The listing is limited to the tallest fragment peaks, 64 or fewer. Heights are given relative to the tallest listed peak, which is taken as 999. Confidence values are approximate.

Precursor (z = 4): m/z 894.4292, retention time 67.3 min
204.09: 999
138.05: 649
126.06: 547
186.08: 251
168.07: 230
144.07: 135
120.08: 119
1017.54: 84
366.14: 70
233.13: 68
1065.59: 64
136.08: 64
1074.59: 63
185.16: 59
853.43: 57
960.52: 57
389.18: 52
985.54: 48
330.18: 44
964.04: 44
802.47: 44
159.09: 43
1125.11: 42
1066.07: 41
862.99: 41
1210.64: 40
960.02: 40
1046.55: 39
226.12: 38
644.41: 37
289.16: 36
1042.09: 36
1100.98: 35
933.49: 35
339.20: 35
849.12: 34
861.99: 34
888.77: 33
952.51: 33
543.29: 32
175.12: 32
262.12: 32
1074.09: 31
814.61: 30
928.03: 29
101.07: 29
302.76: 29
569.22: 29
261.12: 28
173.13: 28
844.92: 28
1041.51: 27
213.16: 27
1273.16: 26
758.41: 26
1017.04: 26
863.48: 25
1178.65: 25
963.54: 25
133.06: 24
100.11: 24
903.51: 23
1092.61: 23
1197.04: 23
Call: unknown
Neutral mass: 3573.688 Da

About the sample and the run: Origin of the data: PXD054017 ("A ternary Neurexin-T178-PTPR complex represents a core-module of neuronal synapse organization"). Organisms in this study: Mus musculus and Rattus norvegicus. Sample details: genotype: T178B knockdown (shRNA); treatment: affinity purification with anti-PTPRS; method: Q Exactive HF-X, HCD top25. Proteolysis: trypsin.